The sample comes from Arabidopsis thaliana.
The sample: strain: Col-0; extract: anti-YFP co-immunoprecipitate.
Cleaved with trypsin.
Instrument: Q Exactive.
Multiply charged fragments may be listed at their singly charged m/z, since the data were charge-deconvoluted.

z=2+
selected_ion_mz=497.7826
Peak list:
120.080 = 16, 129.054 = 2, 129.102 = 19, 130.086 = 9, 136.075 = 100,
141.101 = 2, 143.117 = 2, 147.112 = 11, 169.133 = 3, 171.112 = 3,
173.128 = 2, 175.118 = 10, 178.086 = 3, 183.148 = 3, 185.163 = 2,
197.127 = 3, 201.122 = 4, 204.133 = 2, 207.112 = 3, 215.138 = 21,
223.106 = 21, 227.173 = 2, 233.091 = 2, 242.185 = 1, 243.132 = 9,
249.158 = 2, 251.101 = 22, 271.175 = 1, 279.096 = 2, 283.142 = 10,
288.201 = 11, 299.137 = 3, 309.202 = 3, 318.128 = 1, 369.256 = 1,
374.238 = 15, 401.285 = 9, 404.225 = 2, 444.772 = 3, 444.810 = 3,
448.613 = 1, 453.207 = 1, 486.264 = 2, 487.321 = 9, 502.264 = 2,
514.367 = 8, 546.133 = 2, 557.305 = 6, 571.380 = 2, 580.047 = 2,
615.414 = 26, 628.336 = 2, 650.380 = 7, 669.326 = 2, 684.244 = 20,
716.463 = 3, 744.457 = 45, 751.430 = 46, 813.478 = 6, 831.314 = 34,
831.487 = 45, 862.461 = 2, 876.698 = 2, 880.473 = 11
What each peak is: 175.118 y1 +R; 288.201 y2 +L; 401.285 y3 +I; 514.367 y4 +L; 615.414 y5 +T; 744.457 y6 +E; 831.487 y7 +S; 251.101 b2 +YS; 271.175 y2-NH3; 813.478 y7-H2O; 233.091 b2-H2O; 223.106 a2; 197.127 internal TL-H2O; 215.138 internal TL; 227.173 internal LI; 318.128 internal SET; 136.075 Y immonium
Candidate: YSETLILR (prob. 99%)
Mods: none | Chemical formula: C45H75N11O14 | Calculated mass: 993.5495 Da | Precursor mass error: +1.2 ppm | Matched intensity: 53% | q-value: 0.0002